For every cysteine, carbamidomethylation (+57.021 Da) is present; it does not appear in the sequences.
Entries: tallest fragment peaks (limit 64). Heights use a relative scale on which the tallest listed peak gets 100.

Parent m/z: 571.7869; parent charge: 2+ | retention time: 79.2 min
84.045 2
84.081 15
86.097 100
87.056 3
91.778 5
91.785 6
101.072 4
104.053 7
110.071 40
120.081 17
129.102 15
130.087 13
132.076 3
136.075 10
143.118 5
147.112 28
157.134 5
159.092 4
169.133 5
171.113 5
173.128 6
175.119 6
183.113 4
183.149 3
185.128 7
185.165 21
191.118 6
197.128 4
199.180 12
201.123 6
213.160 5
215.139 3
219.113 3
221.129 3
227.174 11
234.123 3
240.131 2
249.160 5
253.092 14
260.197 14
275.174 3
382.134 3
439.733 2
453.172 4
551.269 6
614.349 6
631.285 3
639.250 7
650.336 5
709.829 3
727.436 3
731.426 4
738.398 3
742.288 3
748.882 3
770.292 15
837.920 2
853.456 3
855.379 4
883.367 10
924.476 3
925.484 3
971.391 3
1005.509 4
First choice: HDEAWMILK
Posterior probability: 0.99
Could also be: none found
PTMs: none
Elemental formula: C52H79N13O14S
Error: +0.2 ppm
Cleavages seen: 8 of 8
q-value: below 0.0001
Measured neutral mass: 1141.559 Da
Fragment annotation:
84.045 2 imm. E-H2O
84.081 15 imm. K-NH3
86.097 100 imm. L/I
87.056 3 n/a
91.778 5 n/a
91.785 6 n/a
101.072 4 n/a
104.053 7 imm. M
110.071 40 imm. H
120.081 17 n/a
129.102 15 y1-H2O
130.087 13 y1-NH3
132.076 3 n/a
136.075 10 n/a
143.118 5 n/a
147.112 28 y1
157.134 5 n/a
159.092 4 imm. W
169.133 5 n/a
171.113 5 n/a
173.128 6 n/a
175.119 6 n/a
183.113 4 n/a
183.149 3 n/a
185.128 7 n/a
185.165 21 n/a
191.118 6 n/a
197.128 4 n/a
199.180 12 int(IL-CO)
201.123 6 n/a
213.160 5 n/a
215.139 3 n/a
219.113 3 n/a
221.129 3 n/a
227.174 11 int(IL)
234.123 3 n/a
240.131 2 n/a
249.160 5 n/a
253.092 14 b2
260.197 14 y2
275.174 3 n/a
382.134 3 b3
439.733 2 n/a
453.172 4 b4
551.269 6 n/a
614.349 6 n/a
631.285 3 n/a
639.250 7 b5
650.336 5 n/a
709.829 3 n/a
727.436 3 n/a
731.426 4 n/a
738.398 3 n/a
742.288 3 n/a
748.882 3 n/a
770.292 15 b6
837.920 2 n/a
853.456 3 n/a
855.379 4 a7
883.367 10 b7
924.476 3 n/a
925.484 3 n/a
971.391 3 n/a
1005.509 4 y8

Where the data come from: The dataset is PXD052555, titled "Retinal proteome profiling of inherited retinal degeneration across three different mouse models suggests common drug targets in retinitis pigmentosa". The sample derives from Mus musculus. Experimental condition: material: retina; genotype: wild type; health: healthy; time: postnatal day 38; setting: dark rearing to postnatal day 28, then cyclic light rearing for 9 days; sex: male. The protein sample was treated with trypsin for digestion. Peptides were fragmented with HCD and the spectra were recorded on Q Exactive.